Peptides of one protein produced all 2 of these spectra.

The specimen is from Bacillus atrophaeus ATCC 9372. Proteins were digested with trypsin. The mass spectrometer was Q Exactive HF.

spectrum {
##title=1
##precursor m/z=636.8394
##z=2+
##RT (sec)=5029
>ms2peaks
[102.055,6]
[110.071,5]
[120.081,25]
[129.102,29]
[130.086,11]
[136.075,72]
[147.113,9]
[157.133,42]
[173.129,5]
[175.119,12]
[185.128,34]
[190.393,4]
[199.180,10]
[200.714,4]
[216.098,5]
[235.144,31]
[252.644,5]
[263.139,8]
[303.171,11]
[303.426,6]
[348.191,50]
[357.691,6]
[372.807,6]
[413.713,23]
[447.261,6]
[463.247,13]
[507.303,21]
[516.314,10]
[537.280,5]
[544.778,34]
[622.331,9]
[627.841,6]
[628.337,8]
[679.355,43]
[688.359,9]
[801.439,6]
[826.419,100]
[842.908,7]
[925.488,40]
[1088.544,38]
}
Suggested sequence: AIYVFGDKFGR (99%)
Assigned peaks: 120.08 = imm(F), 136.08 = imm(Y), 157.13 = a2, 175.12 = y1, 185.13 = b2, 235.14 = internal YV-CO, 263.14 = internal YV, 348.19 = b3, 413.71 = y7++, 447.26 = b4, 463.25 = y8++, 507.30 = y4, 544.78 = y9++, 622.33 = y5, 679.36 = y6, 826.42 = y7, 925.49 = y8, 1088.54 = y9

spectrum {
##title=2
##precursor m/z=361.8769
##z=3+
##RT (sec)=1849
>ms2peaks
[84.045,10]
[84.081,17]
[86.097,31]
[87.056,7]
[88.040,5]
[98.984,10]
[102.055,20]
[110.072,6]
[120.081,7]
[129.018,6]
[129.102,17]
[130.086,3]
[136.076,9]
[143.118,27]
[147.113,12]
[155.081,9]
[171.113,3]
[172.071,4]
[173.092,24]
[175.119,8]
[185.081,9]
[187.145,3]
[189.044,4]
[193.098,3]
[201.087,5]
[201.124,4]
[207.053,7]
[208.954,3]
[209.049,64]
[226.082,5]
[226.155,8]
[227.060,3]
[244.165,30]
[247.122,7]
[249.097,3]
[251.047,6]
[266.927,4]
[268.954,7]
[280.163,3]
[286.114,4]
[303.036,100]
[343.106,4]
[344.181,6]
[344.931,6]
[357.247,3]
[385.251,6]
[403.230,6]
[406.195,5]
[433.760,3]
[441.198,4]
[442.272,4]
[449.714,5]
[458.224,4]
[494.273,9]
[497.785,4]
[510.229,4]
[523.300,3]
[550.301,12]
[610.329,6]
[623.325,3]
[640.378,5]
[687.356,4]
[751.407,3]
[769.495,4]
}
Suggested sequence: AENGNIKIPK (99%)
Assigned peaks: 84.05 = imm(E-H2O), 84.08 = imm(K-NH3), 86.10 = imm(L/I), 87.06 = imm(N), 102.06 = imm(E), 129.10 = y1-H2O, 130.09 = y1-NH3, 147.11 = y1, 173.09 = a2, 201.09 = b2, 226.16 = y2-H2O, 244.17 = y2, 286.11 = internal NGN, 357.25 = y3, 385.25 = y7++, 433.76 = y8-NH3++, 442.27 = y8++, 497.79 = y9-H2O++, 769.50 = y7

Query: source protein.
Ferrichrome ABC transporter ferrichrome-binding lipoprotein (BATR1942_14595, A0ABM5M103).

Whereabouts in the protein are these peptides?
AENGNIKIPK (48-57), AIYVFGDKFGR (202-212).

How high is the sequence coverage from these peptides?
They account for 21 of the protein's 316 residues (7%).